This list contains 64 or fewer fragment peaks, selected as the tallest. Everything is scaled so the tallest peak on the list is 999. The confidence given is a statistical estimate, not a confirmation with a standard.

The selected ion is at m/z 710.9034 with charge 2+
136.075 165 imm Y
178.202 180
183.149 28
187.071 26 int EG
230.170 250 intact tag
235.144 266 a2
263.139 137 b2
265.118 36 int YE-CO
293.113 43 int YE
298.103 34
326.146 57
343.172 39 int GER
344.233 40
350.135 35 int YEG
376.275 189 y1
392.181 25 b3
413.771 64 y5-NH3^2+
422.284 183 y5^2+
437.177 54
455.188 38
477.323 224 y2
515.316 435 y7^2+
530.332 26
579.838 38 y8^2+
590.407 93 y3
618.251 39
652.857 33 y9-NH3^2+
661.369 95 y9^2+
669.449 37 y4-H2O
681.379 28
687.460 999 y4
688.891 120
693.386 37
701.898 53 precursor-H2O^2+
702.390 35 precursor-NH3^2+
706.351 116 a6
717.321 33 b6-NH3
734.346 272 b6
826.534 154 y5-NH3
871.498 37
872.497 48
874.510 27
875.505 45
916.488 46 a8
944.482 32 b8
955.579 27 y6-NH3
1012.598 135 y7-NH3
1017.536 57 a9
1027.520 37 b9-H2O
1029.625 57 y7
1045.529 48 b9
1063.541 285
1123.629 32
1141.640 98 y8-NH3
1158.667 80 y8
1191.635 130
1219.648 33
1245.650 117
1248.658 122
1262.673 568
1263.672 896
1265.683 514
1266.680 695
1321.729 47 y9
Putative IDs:
- VYEGERPLTK(tmt) (prob. 0.99)
Formula: C61[13C]4H106N15[15N]O19
Error: -0.2 ppm
Share of listed intensity explained: 53%
Cleavages seen: 8 of 9
Protein match: Endoplasmic reticulum chaperone BiP (Hspa5, P20029)
Residues: 466-475

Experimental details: This sample is of Mus musculus origin. Conditions of this sample: run type: fraction series; material: liver; genotype: Hlcs floxed; time: 24 h fasted; tmt mix: eGFP-injected control and iCre-injected Hlcs liver knockout; fraction: 23. The proteins had been digested by trypsin. Spectra were recorded on Orbitrap Fusion Lumos using HCD fragmentation.